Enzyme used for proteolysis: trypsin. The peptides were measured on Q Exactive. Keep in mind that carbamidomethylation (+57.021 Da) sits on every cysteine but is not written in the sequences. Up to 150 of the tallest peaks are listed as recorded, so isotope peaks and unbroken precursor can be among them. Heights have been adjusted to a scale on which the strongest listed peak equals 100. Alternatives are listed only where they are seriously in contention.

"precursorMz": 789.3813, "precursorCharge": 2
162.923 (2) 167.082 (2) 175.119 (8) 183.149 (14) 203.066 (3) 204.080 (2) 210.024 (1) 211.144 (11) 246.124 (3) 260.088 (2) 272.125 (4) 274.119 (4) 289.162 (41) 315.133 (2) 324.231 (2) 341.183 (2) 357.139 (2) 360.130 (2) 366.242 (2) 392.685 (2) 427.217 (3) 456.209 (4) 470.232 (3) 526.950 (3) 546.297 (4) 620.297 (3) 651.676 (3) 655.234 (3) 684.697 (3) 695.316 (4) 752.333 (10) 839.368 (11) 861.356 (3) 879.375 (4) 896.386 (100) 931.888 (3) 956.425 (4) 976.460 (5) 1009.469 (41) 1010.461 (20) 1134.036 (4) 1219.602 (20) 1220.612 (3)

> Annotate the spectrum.
* 175.12 = y1
* 289.16 = y2
* 695.32 = y6
* 752.33 = y7
* 839.37 = y8
* 896.39 = y9
* 1009.47 = y10
* 1219.60 = y12
* 272.13 = b3
* 456.21 = b5
* 183.15 = internal PI-CO
* 203.07 = internal DS
* 211.14 = internal PI
* 260.09 = internal GDS
* 324.23 = internal PII
* 357.14 = internal GDSP
* 1220.61 = y12 M+1

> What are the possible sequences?
1. VGDSPIIGSGGYADNR: 99%

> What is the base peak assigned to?
The signal at m/z 896.386 is annotated y9: the last 9 residues (GSGGYADNR), charge 1+.

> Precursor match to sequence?
Error -0.1 ppm vs. calculated m/z 789.3814.

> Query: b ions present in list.
b3 and b5.

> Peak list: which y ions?
y1, y2, y6, y7, y8, y9, y10 and y12.